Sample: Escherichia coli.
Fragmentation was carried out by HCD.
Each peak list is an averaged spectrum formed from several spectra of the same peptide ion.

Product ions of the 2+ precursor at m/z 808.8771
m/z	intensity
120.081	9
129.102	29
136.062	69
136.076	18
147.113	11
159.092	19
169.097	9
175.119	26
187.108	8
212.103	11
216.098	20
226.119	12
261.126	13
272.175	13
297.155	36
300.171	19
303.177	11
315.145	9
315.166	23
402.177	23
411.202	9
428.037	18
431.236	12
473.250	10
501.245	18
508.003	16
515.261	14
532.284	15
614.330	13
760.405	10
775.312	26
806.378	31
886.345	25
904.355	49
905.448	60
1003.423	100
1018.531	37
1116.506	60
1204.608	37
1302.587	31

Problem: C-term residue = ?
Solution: R (arginine).

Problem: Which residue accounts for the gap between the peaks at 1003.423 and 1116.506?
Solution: Observed difference: 113.083. Matching residue: leucine or isoleucine (L/I). Residue mass: 113.084.

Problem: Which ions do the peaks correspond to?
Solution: 175.119 y1; 303.177 y2; 431.236 y3; 775.312 y5; 904.355 y6; 1003.423 y7; 1116.506 y8; 1302.587 y9; 187.108 b2; 315.166 b3; 501.245 b4; 614.330 b5; 806.378 y6-H3PO4; 886.345 y6-H2O; 905.448 y7-H3PO4; 1018.531 y8-H3PO4; 1204.608 y9-H3PO4; 169.097 b2-H2O; 297.155 b3-H2O; 473.250 a4; 216.098 int(SQ); 272.175 int(WL-CO); 300.171 int(WL); 315.145 int(QW); 402.177 int(SQW); 515.261 int(SQWL); 136.076 immonium Y; 159.092 immonium W

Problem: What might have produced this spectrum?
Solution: VSQWLVEYT[Phospho]QQR, 0.99

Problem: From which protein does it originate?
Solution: Aerobic glycerol-3-phosphate dehydrogenase (glpD, P13035), residues 485 to 496.

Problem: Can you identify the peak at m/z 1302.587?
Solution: The identity of the m/z 1302.587 peak is y9: the last 9 residues (WLVEYTQQR), charge 1+.

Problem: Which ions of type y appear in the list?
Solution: y1, y2, y3, y5, y6, y7, y8 and y9.

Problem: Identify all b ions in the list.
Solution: b2, b3, b4 and b5.